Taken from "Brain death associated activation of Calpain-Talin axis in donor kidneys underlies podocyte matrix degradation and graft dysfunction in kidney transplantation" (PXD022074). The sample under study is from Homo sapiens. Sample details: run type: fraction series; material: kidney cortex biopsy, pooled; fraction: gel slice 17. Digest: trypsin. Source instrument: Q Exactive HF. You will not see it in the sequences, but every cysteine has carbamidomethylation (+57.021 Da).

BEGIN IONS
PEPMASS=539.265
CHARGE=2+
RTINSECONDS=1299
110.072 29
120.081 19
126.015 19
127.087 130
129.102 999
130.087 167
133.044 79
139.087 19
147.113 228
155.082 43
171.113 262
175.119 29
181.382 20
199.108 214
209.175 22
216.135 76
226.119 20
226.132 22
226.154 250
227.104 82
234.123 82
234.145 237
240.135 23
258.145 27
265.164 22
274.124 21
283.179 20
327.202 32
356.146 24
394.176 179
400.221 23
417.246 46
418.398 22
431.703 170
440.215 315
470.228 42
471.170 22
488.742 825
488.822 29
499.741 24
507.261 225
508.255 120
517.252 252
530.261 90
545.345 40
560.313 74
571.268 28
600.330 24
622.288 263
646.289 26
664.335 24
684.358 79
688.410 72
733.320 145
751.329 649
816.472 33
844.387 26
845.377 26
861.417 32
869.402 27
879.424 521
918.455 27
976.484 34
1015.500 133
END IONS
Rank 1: TPKEDLCSK
Match confidence: 0.99
Next best: none in contention
Chemical formula: C44H76N12O17S
Intensity explained: 79%
Backbone bonds with an ion: 8 of 8
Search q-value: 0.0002
Source protein: Large ribosomal subunit protein bL28m (MRPL28, Q13084)
Position in protein: 148-156
Observed mass: 1076.515 Da
Residues the ladder does not order: none
Ion assignments:
| m/z | ion |
|---|---|
| 129.102 | y1-H2O |
| 488.742 | y8^2+ |
| 751.329 | y6 |
| 879.424 | y7 |
| 440.215 | y7^2+ |
| 622.288 | y5 |
| 171.113 | a2 |
| 226.154 | internal PK |
| 234.145 | y2 |
| 147.113 | y1 |
| 507.261 | y4 |
| 199.108 | b2 |
| 394.176 | y3 |
| 431.703 | y7-NH3^2+ |
| 130.087 | y1-NH3 |
| 733.320 | y6-H2O |
| 530.261 | precursor-H2O^2+ |
| 133.044 | Imm-C(cam) |
| 684.358 | b6 |
| 216.135 | y2-H2O |
| 470.228 | internal PKED |
| 976.484 | y8 |
| 861.417 | y7-H2O |
| 327.202 | b3 |
| 571.268 | b5 |
| 258.145 | internal KE |
| 844.387 | b7 |
| 240.135 | internal KE-H2O |
| 274.124 | internal LC |